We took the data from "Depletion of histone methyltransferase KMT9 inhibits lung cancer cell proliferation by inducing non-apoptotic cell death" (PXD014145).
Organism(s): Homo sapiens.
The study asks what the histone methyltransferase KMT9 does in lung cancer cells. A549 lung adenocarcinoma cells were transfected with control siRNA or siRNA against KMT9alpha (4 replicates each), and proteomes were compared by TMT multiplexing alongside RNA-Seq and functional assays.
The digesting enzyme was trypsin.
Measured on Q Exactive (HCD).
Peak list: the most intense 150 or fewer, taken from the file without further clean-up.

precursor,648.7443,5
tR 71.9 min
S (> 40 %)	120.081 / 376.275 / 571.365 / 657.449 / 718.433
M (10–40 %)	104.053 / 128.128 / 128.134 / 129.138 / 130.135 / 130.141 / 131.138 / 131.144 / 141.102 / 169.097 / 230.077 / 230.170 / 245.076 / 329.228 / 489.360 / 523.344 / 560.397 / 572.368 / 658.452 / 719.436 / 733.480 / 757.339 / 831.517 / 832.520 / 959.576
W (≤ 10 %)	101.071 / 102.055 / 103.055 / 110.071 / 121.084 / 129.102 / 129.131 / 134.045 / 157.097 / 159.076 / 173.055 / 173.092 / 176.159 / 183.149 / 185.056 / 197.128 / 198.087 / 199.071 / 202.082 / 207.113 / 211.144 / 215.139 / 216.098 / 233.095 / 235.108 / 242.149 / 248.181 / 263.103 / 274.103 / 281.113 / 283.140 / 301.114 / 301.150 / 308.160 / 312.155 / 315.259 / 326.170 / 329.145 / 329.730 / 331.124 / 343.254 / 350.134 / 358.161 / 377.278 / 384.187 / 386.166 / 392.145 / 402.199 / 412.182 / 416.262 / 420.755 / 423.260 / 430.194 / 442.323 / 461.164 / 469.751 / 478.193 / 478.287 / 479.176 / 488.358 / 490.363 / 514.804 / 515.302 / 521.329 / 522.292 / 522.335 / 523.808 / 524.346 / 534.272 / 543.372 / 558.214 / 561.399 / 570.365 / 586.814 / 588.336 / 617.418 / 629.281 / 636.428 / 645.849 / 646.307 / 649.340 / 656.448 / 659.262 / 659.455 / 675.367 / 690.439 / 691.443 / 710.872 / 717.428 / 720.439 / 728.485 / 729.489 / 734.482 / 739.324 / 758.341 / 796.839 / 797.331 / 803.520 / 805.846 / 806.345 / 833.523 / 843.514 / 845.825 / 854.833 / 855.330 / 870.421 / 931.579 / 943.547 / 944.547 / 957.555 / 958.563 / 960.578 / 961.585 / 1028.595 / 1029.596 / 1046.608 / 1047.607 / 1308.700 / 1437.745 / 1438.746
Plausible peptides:
1) [+229.1629]-IVEFLQSFDEITAMTGDGVNDAPALK[+229.1629] | 0.99
Chemical formula: C139[13C]8H233N31[15N]2O46S | Monoisotopic mass: 3238.6837 Da | Mass error: +0.4 ppm | Explained intensity: 82% | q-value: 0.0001 | Taxon: Homo sapiens | Measured neutral mass: 3238.685 Da
Identified fragments:
| m/z | ion |
|---|---|
| 101.071 | immonium Q |
| 102.055 | immonium E |
| 104.053 | immonium M |
| 120.081 | immonium F |
| 121.084 | immonium F isotope |
| 128.128 | tag reporter |
| 128.134 | tag reporter |
| 129.102 | int GV-CO |
| 129.131 | tag reporter |
| 129.138 | tag reporter |
| 130.135 | tag reporter |
| 130.141 | tag reporter |
| 131.138 | tag reporter |
| 131.144 | tag reporter |
| 141.102 | int AP-CO |
| 157.097 | int GV |
| 159.076 | int TG |
| 169.097 | int AP |
| 173.055 | int GD |
| 173.092 | int TA |
| 197.128 | int IT-H2O |
| 198.087 | int QS-H2O |
| 202.082 | int ND-CO |
| 207.113 | int SF-CO |
| 215.139 | int IT |
| 216.098 | int QS |
| 230.077 | int ND |
| 230.170 | intact tag |
| 233.095 | int MT |
| 235.108 | int SF |
| 242.149 | int LQ |
| 245.076 | int DE |
| 263.103 | int FD |
| 274.103 | int TGD |
| 301.114 | int NDA |
| 315.259 | a1 |
| 329.145 | int VND |
| 329.228 | y4²⁺ |
| 329.730 | y4²⁺ isotope |
| 331.124 | int TGDG |
| 343.254 | b1 |
| 350.134 | int SFD |
| 358.161 | int DEI |
| 376.275 | y1 |
| 377.278 | y1 isotope |
| 386.166 | int DGVN |
| 392.145 | int FDE |
| 442.323 | b2 |
| 478.193 | int QSFD |
| 479.176 | int SFDE |
| 489.360 | y2 |
| 490.363 | y2 isotope |
| 543.372 | a3 |
| 560.397 | y3 |
| 561.399 | y3 isotope |
| 571.365 | b3 |
| 572.368 | b3 isotope |
| 657.449 | y4 |
| 658.452 | y4 isotope |
| 659.455 | y4 2nd isotope |
| 690.439 | a4 |
| 691.443 | a4 isotope |
| 718.433 | b4 |
| 719.436 | b4 isotope |
| 720.439 | b4 2nd isotope |
| 728.485 | y5 |
| 729.489 | y5 isotope |
| 803.520 | a5 |
| 831.517 | b5 |
| 832.520 | b5 isotope |
| 833.523 | b5 2nd isotope |
| 843.514 | y6 |
| 931.579 | a6 |
| 957.555 | y7 |
| 958.563 | y7 isotope |
| 959.576 | b6 |
| 960.578 | b6 isotope |
| 961.585 | b6 2nd isotope |
| 1028.595 | b7-H2O |
| 1029.596 | b7-H2O isotope |
| 1046.608 | b7 |
| 1047.607 | b7 isotope |
| 1308.700 | b9 |
| 1437.745 | b10 |
| 1438.746 | b10 isotope |